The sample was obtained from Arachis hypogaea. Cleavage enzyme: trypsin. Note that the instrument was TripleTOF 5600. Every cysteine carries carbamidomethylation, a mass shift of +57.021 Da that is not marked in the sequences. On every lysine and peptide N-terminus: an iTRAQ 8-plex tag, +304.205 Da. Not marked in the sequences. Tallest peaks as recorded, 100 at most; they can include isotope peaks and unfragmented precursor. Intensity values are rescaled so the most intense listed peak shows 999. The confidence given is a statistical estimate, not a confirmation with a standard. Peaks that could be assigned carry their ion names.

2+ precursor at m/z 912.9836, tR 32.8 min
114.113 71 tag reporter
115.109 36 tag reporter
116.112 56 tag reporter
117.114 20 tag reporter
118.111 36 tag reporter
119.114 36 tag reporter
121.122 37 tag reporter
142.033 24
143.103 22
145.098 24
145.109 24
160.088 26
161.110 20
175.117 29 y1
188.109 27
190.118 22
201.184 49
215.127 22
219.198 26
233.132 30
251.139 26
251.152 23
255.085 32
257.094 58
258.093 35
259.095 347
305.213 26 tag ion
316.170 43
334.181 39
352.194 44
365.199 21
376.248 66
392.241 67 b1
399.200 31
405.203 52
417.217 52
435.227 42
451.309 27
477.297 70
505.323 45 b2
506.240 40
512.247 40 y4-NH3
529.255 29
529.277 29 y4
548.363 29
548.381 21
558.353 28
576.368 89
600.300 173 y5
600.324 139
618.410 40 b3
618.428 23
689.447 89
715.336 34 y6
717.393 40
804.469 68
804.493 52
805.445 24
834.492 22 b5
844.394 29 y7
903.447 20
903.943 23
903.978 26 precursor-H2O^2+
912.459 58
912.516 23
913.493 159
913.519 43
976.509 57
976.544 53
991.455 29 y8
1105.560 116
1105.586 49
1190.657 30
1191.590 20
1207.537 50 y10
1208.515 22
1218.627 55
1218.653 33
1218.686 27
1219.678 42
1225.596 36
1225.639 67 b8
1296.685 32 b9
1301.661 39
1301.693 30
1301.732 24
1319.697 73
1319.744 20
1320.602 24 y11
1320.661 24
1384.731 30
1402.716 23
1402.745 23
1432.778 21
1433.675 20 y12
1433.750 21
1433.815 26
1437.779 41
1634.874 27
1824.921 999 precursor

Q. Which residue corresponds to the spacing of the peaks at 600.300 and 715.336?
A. The two peaks differ by 115.036; this matches aspartate (D), residue mass 115.027.

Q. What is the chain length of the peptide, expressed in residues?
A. Peptide length = 13 residues.

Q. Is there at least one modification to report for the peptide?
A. Modifications to report: none.

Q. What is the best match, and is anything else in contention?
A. SLLSEFEDAPQER
Probability correct: 99%

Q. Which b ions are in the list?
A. b1, b2, b3, b5, b8 and b9.